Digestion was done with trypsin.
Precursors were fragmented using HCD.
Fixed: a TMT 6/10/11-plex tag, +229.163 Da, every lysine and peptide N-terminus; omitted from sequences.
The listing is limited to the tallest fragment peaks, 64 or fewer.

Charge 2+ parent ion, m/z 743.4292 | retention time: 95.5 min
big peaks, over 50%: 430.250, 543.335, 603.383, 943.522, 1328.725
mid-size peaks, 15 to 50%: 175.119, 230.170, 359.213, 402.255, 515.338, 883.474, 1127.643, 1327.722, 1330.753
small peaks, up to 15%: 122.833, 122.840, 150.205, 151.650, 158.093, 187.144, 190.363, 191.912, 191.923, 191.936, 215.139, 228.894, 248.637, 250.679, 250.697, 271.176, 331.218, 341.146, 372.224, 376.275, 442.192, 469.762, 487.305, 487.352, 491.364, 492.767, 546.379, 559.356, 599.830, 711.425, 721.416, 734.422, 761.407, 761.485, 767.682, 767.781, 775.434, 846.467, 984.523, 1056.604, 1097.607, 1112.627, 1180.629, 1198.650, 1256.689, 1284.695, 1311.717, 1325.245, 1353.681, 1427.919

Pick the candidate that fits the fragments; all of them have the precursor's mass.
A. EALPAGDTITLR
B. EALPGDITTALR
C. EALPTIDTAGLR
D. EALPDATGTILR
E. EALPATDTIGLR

Result: A, EALPAGDTITLR. b and y ion matches: 15 for A, 10 for B, 10 for C, 12 for D and 13 for E.

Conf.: 99%
Marked peaks: 943.522 y9, 543.335 b3, 603.383 y5, 430.250 b2, 883.474 b7, 359.213 b1, 175.119 y1, 230.170 tag ion, 1127.643 y11, 515.338 a3, 402.255 a2, 1056.604 y10, 984.523 b8, 331.218 a1, 215.139 TI internal, 734.422 precursor-H2O^2, 711.425 b5, 158.093 y1-NH3, 372.224 y3-NH3, 187.144 TI-CO internal, 271.176 y2-NH3, 775.434 y7, 846.467 y8, 1198.650 b10, 442.192 PAGDT internal, 341.146 PAGD internal, 1097.607 b9